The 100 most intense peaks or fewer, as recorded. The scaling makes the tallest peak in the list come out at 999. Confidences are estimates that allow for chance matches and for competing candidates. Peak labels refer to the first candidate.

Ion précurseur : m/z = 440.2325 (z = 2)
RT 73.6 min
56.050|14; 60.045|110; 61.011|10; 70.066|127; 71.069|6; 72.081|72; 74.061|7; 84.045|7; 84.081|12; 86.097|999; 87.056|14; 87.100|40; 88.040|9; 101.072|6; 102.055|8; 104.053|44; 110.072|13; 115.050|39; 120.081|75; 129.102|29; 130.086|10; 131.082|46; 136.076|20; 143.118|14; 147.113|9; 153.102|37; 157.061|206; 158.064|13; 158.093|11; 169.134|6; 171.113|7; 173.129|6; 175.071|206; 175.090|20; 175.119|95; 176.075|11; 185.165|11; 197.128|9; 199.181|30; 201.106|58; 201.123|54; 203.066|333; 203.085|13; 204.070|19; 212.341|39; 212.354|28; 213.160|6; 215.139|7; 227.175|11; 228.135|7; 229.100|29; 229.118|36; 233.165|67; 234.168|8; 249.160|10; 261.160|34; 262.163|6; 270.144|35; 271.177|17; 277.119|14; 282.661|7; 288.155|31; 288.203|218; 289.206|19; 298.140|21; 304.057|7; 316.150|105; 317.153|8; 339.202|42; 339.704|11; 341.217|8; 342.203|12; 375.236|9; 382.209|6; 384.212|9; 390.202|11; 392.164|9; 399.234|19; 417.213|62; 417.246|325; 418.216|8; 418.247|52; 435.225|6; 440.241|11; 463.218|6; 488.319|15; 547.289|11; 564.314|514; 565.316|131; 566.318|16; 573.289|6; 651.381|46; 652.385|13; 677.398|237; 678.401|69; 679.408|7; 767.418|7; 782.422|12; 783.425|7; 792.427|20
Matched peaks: 175.12 -> y1 +R, 288.20 -> y2 +I, 417.25 -> y3 +E, 564.31 -> y4 +F, 282.66 -> y4(2+), 677.40 -> y5 +L, 339.20 -> y5(2+), 792.43 -> y6 +D, 203.07 -> b2 +SD, 316.15 -> b3 +L, 463.22 -> b4 +F, 158.09 -> y1-NH3, 271.18 -> y2-NH3, 399.23 -> y3-H2O, 547.29 -> y4-NH3, 298.14 -> b3-H2O, 60.05 -> a1, 175.07 -> a2, 288.16 -> a3, 435.23 -> a4, 201.12 -> internal DL-CO, 229.12 -> internal DL, 233.17 -> internal LF-CO, 261.16 -> internal LF, 277.12 -> internal FE, 390.20 -> internal LFE, 84.05 -> imm E-H2O, 86.10 -> imm L/I, 88.04 -> imm D, 102.06 -> imm E, 120.08 -> imm F, 87.10 -> imm L/I M+1, 176.08 -> a2 M+1, 204.07 -> b2 M+1, 234.17 -> internal LF-CO M+1, 262.16 -> internal LF M+1, 289.21 -> y2 M+1, 317.15 -> b3 M+1, 339.70 -> y5(2+) M+1, 418.25 -> y3 M+1, 565.32 -> y4 M+1, 566.32 -> y4 M+2, 678.40 -> y5 M+1, 679.41 -> y5 M+2
First choice: SDLFEIR, 99%
PTMs: none
Formula: C39H62N10O13
Precursor error: +0.8 ppm
Bond coverage: 6 of 6
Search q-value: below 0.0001
Organism: Cryptococcus neoformans
Measured neutral mass: 878.450 Da

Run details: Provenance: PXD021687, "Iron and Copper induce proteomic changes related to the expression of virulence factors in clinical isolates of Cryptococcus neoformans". Sample from Cryptococcus neoformans VNI. The study asks how combined iron and copper exposure changes the cytoplasmic proteome of two clinical isolates of Cryptococcus neoformans var. grubii VNI with high and low pathogenicity. Each isolate was grown in minimal medium with or without 50 µM iron plus 500 µM copper, in four biological replicates, and the conditions were compared by label-free quantitative proteomics. Sample conditions: strain: clinical isolate 2807 (VNI); material: cytoplasmic protein extract of yeast cells; medium: minimal medium. Peptides were produced with trypsin as the protease. Instrument of acquisition: Q Exactive HF.